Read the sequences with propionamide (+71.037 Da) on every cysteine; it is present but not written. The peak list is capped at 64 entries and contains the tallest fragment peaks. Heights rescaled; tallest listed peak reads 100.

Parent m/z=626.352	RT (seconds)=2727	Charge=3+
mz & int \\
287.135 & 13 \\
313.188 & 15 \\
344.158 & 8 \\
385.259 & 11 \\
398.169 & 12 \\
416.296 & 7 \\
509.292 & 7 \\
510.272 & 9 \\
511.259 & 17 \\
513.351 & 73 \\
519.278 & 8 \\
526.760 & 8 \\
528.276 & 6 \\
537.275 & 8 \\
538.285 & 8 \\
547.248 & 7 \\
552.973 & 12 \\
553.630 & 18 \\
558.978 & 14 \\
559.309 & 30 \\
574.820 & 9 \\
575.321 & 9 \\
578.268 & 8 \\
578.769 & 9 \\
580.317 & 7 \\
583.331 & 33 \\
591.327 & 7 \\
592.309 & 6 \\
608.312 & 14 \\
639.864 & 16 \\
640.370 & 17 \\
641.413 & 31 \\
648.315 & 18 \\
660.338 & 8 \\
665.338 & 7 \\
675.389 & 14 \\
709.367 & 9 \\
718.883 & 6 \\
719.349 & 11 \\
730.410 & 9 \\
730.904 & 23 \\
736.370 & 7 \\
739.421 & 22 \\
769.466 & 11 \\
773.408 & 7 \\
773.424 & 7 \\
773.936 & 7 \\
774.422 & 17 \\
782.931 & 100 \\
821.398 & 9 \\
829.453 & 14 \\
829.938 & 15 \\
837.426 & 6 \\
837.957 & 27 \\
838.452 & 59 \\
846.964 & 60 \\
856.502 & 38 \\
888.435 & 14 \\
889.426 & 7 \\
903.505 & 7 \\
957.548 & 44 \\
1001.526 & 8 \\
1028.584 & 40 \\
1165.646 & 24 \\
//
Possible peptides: {"ALQSQALHATSQQPLRK": "confident, 99%"}
Matched intensity: 69%
Bond coverage: 14 of 16
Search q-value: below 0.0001
From protein: Septin-8 (SEPTIN8, Q92599)
Position in protein: 407-423
Species: Homo sapiens
Termini: one end was not made by the enzyme
Order not shown by the fragments: L15-K17
Interpreted peaks: int. SQA 287.14 | b3 313.19 | int. QSQ 344.16 | y3 416.30 | b5-H2O 510.27 | b5-NH3 511.26 | y4 513.35 | b5 528.28 | y10-NH3 2+ 574.82 | y10-NH3 2+ iso1 575.32 | y10 2+ 583.33 | y11 2+ 639.86 | y11 2+ iso1 640.37 | y5 641.41 | y12 2+ 675.39 | y13-H2O 2+ 730.41 | y13-NH3 2+ 730.90 | y13 2+ 739.42 | y6 769.47 | y14-H2O 2+ 773.94 | y14-NH3 2+ 774.42 | y14 2+ 782.93 | y15-H2O 2+ 837.96 | y15-NH3 2+ 838.45 | y15 2+ 846.96 | y7 856.50 | y16 2+ 903.51 | y8 957.55 | y9 1028.58 | y10 1165.65

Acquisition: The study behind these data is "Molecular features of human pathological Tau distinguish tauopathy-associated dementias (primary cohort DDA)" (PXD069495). The sample was sourced from Homo sapiens. Digestion of the proteins employed trypsin. Spectrometer: timsTOF Pro.